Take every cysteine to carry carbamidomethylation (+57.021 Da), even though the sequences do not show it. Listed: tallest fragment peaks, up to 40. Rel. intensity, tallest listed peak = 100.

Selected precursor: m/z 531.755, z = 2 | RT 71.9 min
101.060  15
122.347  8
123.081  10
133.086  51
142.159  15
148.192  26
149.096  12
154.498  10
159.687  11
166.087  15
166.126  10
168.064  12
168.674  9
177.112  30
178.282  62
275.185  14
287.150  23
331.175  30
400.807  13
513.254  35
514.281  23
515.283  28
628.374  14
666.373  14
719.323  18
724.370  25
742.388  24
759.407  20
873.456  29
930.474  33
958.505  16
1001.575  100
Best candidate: ETIGPLMNGM
Match probability: 90%
Calculated mass: 1061.4886 Da; Bond coverage: 6 of 9; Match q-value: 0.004; From protein: DnaJ homolog subfamily C member 13 (DNAJC13, O75165)
Fragment annotation: 513.254 (int. PLMNG) | 930.474 (c9) | 873.456 (c8) | 515.283 (c5) | 724.370 (b7-H2O) | 742.388 (b7) | 759.407 (c7) | 719.323 (y7) | 628.374 (c6)

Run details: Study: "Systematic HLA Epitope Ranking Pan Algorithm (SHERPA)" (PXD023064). The sample was sourced from Homo sapiens. The peptides were analyzed without enzymatic digestion. Data were collected with EThcD fragmentation on Orbitrap Fusion Lumos.